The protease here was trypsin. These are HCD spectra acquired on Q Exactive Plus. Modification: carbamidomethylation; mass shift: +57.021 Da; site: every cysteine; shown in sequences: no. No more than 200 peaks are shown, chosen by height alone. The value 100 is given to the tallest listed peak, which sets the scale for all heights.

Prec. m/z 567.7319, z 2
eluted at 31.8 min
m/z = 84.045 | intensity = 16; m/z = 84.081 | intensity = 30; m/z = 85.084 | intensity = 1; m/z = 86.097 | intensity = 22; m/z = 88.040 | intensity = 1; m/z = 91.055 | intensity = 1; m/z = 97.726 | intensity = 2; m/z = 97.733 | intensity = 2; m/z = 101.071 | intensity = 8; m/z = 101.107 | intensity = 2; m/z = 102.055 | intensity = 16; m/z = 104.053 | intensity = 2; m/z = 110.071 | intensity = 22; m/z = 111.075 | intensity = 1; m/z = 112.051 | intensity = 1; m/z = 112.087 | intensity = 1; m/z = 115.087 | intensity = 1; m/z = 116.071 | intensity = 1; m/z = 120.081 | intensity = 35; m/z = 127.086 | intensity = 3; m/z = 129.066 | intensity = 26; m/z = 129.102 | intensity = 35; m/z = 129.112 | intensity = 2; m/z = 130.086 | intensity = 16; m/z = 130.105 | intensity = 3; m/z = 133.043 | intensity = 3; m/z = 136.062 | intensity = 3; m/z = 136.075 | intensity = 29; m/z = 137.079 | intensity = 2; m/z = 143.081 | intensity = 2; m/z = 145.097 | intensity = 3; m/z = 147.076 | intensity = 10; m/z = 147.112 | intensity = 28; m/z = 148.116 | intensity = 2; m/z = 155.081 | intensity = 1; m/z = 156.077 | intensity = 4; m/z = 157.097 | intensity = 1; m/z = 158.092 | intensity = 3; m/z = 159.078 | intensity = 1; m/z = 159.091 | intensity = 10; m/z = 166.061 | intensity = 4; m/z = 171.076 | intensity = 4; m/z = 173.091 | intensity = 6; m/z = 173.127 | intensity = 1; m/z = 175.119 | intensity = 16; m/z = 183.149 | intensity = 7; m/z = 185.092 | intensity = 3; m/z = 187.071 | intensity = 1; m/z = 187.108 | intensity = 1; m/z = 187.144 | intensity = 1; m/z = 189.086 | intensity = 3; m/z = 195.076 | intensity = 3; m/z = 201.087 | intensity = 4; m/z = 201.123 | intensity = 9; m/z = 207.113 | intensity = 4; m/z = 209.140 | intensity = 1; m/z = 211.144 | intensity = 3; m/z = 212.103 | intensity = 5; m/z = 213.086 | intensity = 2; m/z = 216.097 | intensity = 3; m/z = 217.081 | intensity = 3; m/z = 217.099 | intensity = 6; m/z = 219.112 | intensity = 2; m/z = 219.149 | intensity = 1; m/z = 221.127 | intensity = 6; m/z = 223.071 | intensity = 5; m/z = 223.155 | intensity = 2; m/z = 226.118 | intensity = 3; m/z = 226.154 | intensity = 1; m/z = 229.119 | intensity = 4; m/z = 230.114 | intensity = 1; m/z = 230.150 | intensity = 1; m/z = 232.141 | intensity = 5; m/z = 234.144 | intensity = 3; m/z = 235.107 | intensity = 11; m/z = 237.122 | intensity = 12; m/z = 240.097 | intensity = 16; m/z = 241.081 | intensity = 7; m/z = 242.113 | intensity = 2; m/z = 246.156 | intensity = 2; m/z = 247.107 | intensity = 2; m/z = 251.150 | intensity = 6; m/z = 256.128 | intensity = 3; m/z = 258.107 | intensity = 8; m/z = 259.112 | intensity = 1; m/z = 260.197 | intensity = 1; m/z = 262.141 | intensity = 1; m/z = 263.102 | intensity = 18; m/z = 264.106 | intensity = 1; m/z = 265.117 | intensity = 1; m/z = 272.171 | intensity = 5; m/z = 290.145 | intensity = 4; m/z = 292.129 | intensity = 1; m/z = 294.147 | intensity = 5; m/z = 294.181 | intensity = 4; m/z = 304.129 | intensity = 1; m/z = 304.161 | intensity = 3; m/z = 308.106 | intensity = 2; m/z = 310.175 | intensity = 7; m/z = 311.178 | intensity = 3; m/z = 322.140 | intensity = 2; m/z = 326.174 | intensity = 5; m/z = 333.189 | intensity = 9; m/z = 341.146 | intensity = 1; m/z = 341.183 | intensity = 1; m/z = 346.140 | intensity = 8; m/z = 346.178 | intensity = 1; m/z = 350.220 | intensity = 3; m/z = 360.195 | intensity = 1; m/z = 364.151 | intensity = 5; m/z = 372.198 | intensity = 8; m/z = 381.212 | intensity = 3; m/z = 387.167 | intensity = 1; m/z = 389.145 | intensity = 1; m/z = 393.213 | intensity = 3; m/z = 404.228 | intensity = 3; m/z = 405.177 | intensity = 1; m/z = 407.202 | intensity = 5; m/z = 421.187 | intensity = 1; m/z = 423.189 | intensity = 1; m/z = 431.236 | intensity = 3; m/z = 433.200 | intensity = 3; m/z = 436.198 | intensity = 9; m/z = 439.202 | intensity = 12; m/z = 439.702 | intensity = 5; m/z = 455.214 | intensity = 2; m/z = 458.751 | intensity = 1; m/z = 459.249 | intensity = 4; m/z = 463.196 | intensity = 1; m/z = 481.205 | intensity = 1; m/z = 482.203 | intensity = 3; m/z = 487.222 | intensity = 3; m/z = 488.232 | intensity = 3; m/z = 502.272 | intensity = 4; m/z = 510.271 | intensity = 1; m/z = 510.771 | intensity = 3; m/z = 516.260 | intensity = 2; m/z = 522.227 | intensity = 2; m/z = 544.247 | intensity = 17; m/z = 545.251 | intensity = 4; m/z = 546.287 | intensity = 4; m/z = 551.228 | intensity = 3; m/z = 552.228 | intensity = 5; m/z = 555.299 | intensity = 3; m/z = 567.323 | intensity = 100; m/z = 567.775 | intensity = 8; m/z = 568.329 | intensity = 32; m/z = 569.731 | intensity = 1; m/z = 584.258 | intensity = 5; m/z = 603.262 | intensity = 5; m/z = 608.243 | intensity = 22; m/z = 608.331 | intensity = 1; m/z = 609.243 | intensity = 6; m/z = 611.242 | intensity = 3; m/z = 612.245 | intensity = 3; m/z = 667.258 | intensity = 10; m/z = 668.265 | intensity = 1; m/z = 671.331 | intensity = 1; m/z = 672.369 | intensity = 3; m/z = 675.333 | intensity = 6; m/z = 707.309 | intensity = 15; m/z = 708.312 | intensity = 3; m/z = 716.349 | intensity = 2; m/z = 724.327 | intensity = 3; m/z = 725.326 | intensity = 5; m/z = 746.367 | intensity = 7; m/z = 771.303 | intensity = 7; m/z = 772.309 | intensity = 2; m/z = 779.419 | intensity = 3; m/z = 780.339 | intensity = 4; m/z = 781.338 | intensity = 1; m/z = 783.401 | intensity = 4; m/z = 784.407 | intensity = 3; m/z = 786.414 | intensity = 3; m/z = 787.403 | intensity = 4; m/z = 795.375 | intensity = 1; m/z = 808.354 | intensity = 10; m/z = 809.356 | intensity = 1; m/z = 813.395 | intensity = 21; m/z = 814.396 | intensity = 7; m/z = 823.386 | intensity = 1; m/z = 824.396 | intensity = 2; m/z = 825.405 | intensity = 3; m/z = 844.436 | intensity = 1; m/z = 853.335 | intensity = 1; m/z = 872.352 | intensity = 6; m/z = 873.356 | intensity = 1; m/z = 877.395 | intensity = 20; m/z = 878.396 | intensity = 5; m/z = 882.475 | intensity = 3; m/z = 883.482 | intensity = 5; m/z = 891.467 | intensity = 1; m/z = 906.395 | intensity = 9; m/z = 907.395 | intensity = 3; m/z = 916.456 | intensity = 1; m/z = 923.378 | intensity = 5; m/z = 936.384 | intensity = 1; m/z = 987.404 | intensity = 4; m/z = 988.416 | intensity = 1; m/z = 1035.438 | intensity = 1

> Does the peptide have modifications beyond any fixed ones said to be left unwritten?
Yes, the peptide bears oxidation on M8.

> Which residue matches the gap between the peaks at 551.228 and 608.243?
Spacing 57.015 -> glycine (G), residue mass 57.021.

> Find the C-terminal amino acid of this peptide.
Residue: arginine (R).

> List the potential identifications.
* FDTYGDGM(ox)GR (confidence 99%)

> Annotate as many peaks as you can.
175.119 = y1 +R, 232.141 = y2 +G, 436.198 = y4 +GM(ox), 551.228 = y5 +D, 608.243 = y6 +G, 771.303 = y7 +Y, 872.352 = y8 +T, 263.102 = b2 +FD, 364.151 = b3 +T, 158.092 = y1-17, 372.198 = y4-64, 487.222 = y5-64, 544.247 = y6-64, 707.309 = y7-64, 808.354 = y8-64, 346.140 = b3-18, 235.107 = a2, 304.129 = int. TYG-18, 322.140 = int. TYG, 88.040 = Imm-D, 104.053 = Imm-M, 112.087 = Imm-R-17, 120.081 = Imm-F, 129.112 = Imm-R, 136.075 = Imm-Y, 137.079 = Imm-Y isotope, 264.106 = b2 isotope, 545.251 = y6-64 isotope, 609.243 = y6 isotope, 708.312 = y7-64 isotope, 772.309 = y7 isotope, 809.356 = y8-64 isotope, 873.356 = y8 isotope